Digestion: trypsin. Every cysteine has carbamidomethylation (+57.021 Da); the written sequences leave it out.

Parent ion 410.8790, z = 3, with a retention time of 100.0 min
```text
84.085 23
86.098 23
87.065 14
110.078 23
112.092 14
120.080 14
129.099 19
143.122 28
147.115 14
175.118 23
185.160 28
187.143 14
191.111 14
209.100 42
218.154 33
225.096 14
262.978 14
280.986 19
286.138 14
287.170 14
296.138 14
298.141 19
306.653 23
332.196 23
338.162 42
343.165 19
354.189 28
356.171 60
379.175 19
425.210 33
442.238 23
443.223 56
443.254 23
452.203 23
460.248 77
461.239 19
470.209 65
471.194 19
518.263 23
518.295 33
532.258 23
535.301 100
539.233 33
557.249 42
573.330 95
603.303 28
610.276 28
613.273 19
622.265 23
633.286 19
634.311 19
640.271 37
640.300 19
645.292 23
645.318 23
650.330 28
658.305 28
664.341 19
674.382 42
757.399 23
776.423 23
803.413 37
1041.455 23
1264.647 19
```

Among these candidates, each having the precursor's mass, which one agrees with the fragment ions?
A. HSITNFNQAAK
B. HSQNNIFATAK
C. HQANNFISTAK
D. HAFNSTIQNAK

D, namely HAFNSTIQNAK. Matches among the b and y ions: 3 for A, 3 for B, 2 for C and 12 for D.

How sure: 99%
Labelled peaks:
86.098,L/I immonium
120.080,F immonium
129.099,y1-18
147.115,y1
209.100,b2
218.154,y2
287.170,y5(2+)
332.196,y3
338.162,b3-18
356.171,b3
442.238,y4-18
443.223,y4-17
452.203,b4-18
460.248,y4
470.209,b4
539.233,b5-18
557.249,b5
573.330,y5
640.271,b6-18
658.305,b6
674.382,y6